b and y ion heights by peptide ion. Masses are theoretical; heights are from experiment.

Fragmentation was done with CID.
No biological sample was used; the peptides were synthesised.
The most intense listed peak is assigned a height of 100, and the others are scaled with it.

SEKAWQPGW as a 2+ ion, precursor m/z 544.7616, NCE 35
205.097 6 = y1
217.082 3 = b2
262.119 6 = y2
345.177 2 = b3
359.171 100 = y3
365.680 1 = b6 2+
414.206 1 = b7 2+
416.214 4 = b4
436.724 1 = y7 2+
442.717 2 = b8 2+
487.230 23 = y4
501.246 1 = y8 2+
602.293 28 = b5
673.309 3 = y5
730.352 97 = b6
744.346 3 = y6
827.405 1 = b7
872.441 7 = y7
884.426 8 = b8
1001.484 1 = y8

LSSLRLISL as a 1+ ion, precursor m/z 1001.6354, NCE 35
288.155 1 = b3
332.218 1 = y3
401.239 1 = b4
445.302 1 = y4
557.341 22 = b5
601.403 3 = y5
670.425 7 = b6
714.487 5 = y6
783.509 16 = b7
801.519 6 = y7
870.541 20 = b8
888.551 100 = y8

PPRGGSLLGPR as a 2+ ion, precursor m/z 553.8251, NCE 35
175.119 4 = y1
195.113 2 = b2
233.132 1 = b5 2+
272.172 3 = y2
278.184 1 = y5 2+
329.193 7 = y3
333.190 4 = b7 2+
350.211 1 = y7 2+
351.214 9 = b3
378.722 1 = y8 2+
389.732 1 = b8 2+
408.235 2 = b4
418.243 3 = b9 2+
442.277 5 = y4
456.772 100 = y9 2+
465.257 1 = b5
466.769 4 = b10 2+
505.299 49 = y10 2+
555.361 1 = y5
642.393 2 = y6
665.373 11 = b7
699.415 37 = y7
756.436 69 = y8
778.457 36 = b8
835.478 29 = b9
912.537 4 = y9
932.531 9 = b10
1009.590 1 = y10

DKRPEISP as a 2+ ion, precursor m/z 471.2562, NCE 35
203.103 14 = y2
244.129 14 = b2
249.145 1 = b4 2+
316.187 8 = y3
349.695 16 = y6 2+
370.208 5 = b6 2+
400.230 25 = b3
413.725 100 = b7 2+
413.743 100 = y7 2+
497.283 1 = b4
542.282 5 = y5
626.326 9 = b5
698.383 17 = y6
739.410 34 = b6
826.442 49 = b7
826.478 49 = y7

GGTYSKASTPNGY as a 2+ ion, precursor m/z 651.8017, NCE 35
216.098 1 = b3
239.103 1 = y2
333.166 3 = b7 2+
353.146 2 = y3
379.161 4 = b4
419.209 1 = y8 2+
427.206 1 = b9 2+
450.198 73 = y4
466.193 5 = b5
532.754 4 = b11 2+
544.256 5 = y10 2+
551.246 61 = y5
561.265 19 = b12 2+
594.288 11 = b6
594.780 11 = y11 2+
623.291 1 = y12 2+
638.278 6 = y6
665.325 9 = b7
709.315 9 = y7
752.357 66 = b8
837.410 11 = y8
853.405 100 = b9
924.442 16 = y9
950.458 2 = b10
1064.501 3 = b11
1087.505 4 = y10
1121.522 1 = b12
1188.553 1 = y11

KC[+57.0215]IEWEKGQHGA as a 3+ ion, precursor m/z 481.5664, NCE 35
145.070 1 = b2 2+
147.076 3 = y2
201.612 1 = b3 2+
206.601 1 = y4 2+
235.111 1 = y5 2+
266.133 1 = b4 2+
284.135 7 = y3
289.133 1 = b2
299.159 6 = y6 2+
359.173 1 = b5 2+
363.680 1 = y7 2+
402.217 2 = b3
412.194 2 = y4
423.694 33 = b6 2+
456.720 27 = y8 2+
469.215 32 = y5
516.253 2 = b8 2+
521.241 7 = y9 2+
531.260 7 = b4
577.783 12 = y10 2+
580.282 10 = b9 2+
597.310 13 = y6
648.811 26 = b10 2+
657.798 100 = y11 2+
717.339 5 = b5
726.353 3 = y7
846.381 7 = b6
912.432 2 = y8
974.476 1 = b7
1031.498 1 = b8
1041.475 2 = y9

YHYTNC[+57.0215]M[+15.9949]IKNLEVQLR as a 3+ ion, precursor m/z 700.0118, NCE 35
208.634 1 = y3 2+
258.169 1 = y4 2+
283.124 1 = b4 2+
288.203 1 = y2
301.130 20 = b2
340.145 1 = b5 2+
416.262 1 = y3
420.161 1 = b6 2+
436.253 1 = y7 2+
464.193 6 = b3
493.678 1 = b7 2+
500.301 2 = y8 2+
515.330 3 = y4
550.220 1 = b8 2+
556.843 1 = y9 2+
565.241 1 = b4
614.268 1 = b9 2+
644.373 6 = y5
671.289 2 = b10 2+
679.283 31 = b5
727.831 2 = b11 2+
757.457 2 = y6
767.397 3 = y12 2+
792.353 1 = b12 2+
817.921 19 = y13 2+
839.314 1 = b6
841.887 1 = b13 2+
871.500 6 = y7
899.453 100 = y14 2+
905.916 1 = b14 2+
962.458 1 = b15 2+
967.982 1 = y15 2+
986.349 1 = b7
999.595 2 = y8
1099.434 3 = b8
1112.679 1 = y9
1227.529 1 = b9
1259.714 1 = y10

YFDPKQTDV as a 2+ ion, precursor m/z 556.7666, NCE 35
233.113 6 = y2
311.139 44 = b2
326.160 1 = b5 2+
334.161 2 = y3
344.187 1 = y6 2+
390.190 1 = b6 2+
401.701 2 = y7 2+
426.166 62 = b3
462.219 2 = y4
475.235 3 = y8 2+
498.227 62 = b8 2+
523.219 1 = b4
590.314 3 = y5
651.314 2 = b5
687.367 95 = y6
779.372 5 = b6
802.394 100 = y7
880.420 12 = b7
949.463 4 = y8
995.447 13 = b8

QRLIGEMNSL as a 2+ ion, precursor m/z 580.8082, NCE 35
219.134 3 = y2
285.167 3 = b2
333.177 3 = y3
349.203 2 = b6 2+
398.251 4 = b3
464.217 7 = y4
511.335 10 = b4
515.261 100 = b9 2+
568.357 5 = b5
650.281 6 = y6
697.399 8 = b6
763.365 2 = y7
828.440 23 = b7
876.450 1 = y8
942.483 4 = b8
1029.515 5 = b9
1032.551 1 = y9

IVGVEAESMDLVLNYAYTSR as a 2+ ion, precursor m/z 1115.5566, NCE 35
363.199 9 = y3
369.250 1 = b4
498.292 2 = b5
526.262 27 = y4
569.329 6 = b6
597.299 17 = y5
600.325 1 = y10 2+
698.372 9 = b7
723.358 2 = y12 2+
760.362 28 = y6
785.404 4 = b8
831.396 2 = y14 2+
866.914 4 = y15 2+
874.405 67 = y7
916.444 9 = b9
931.435 1 = y16 2+
980.970 2 = y17 2+
987.489 100 = y8
1009.480 4 = y18 2+
1031.471 20 = b10
1059.015 4 = y19 2+
1086.558 39 = y9
1144.555 18 = b11
1199.642 14 = y10
1243.624 37 = b12
1314.669 30 = y11
1356.708 20 = b13
1445.709 13 = y12
1470.751 9 = b14
1532.741 24 = y13
1633.814 11 = b15
1661.784 7 = y14
1704.851 17 = b16
1732.821 7 = y15
1861.864 7 = y16
1867.915 7 = b17
1968.962 4 = b18